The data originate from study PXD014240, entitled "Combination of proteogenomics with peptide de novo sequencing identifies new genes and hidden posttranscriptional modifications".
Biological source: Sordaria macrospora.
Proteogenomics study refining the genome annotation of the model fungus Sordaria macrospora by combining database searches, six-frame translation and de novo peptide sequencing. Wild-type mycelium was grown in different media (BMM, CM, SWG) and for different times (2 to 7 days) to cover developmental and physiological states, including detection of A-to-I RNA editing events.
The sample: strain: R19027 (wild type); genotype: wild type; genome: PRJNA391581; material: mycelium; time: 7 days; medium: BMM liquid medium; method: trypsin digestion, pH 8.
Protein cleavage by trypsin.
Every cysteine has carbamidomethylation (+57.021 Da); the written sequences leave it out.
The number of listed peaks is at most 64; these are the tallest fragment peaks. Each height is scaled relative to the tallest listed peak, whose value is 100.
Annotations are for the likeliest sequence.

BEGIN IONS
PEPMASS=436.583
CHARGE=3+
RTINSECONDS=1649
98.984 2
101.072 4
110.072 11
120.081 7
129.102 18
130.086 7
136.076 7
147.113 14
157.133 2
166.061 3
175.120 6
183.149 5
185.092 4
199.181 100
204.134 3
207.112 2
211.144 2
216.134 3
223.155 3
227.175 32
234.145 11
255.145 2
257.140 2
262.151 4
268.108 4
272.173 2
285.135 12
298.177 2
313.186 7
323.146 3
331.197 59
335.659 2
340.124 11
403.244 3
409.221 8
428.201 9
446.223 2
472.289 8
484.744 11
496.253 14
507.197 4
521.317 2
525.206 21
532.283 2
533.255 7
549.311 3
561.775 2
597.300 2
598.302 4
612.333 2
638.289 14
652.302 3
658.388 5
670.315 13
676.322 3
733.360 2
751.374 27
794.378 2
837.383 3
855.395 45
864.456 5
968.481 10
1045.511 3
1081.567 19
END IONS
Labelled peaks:
147.113,y1 +K
234.145,y2 +S
331.197,y3 +P
446.223,y4 +D
533.255,y5 +S
670.315,y6 +H
335.659,y6 2+
855.395,y8 +GQ
428.201,y8 2+
968.481,y9 +I
484.744,y9 2+
1081.567,y10 +L
227.175,b2 +II
129.102,y1-H2O
130.086,y1-NH3
216.134,y2-H2O
313.186,y3-H2O
652.302,y6-H2O
837.383,y8-H2O
532.283,y10-H2O 2+
199.181,a2
185.092,internal PS
323.146,internal GQH
340.124,internal HSD
101.072,Imm-Q
110.072,Imm-H
Proposed sequence: IILIGQHSDPSK
Match probability: 99%
Runners-up: none
Mods: none | Calculated monoisotopic mass: 1306.7245 Da | Explained intensity: 67% | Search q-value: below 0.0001 | Protein: Phenylacetyl-CoA ligase (SMACR_04571, A0A8S9A748) | Position in protein: 147-158 | Protein's organism: Sordaria macrospora | Precursor neutral mass: 1306.727 Da | Order not shown by the fragments: G5-Q6